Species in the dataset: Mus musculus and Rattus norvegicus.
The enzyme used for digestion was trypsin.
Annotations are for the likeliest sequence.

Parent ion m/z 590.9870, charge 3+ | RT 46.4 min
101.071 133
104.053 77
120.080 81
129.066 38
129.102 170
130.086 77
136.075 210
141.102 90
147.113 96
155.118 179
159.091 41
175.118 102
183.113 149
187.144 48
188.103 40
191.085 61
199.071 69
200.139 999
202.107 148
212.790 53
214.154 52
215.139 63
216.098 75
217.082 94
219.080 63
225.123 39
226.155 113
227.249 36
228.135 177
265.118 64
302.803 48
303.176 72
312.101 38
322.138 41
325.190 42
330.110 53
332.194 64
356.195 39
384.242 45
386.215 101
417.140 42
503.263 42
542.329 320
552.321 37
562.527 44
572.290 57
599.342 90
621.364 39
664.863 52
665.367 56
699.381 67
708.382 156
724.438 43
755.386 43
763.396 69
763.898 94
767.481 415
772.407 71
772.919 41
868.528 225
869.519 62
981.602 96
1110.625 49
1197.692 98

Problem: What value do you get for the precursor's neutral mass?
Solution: (m/z − 1.00728) × 3 = 1769.939 Da.

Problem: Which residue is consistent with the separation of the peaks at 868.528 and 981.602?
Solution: The gap equals 113.074 and corresponds to leucine or isoleucine (L/I), which has a residue mass of 113.084.

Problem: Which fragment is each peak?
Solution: 101.071 Q immonium | 104.053 M immonium | 129.102 y1-H2O+ | 130.086 y1-NH3+ | 147.113 y1+ | 187.144 internal LT-CO | 188.103 internal QS-CO | 191.085 internal SM-CO | 199.071 internal SE-H2O | 200.139 a2+ | 215.139 internal LT | 216.098 internal QS | 217.082 internal SE | 219.080 internal SM | 226.155 internal PK | 228.135 b2+ | 325.190 internal PLN | 332.194 y3+ | 356.195 b3+ | 384.242 y7++ | 542.329 y5+ | 599.342 y11++ | 664.863 y12++ | 665.367 y12++ 13C | 699.381 y13-H2O++ | 708.382 y13++ | 763.396 y14-H2O++ | 763.898 y14-NH3++ | 767.481 y7+ | 772.407 y14++ | 868.528 y8+ | 981.602 y9+ | 1197.692 y11+

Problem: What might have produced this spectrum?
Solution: NIQSMSELTPKPLNAK, confident, 99%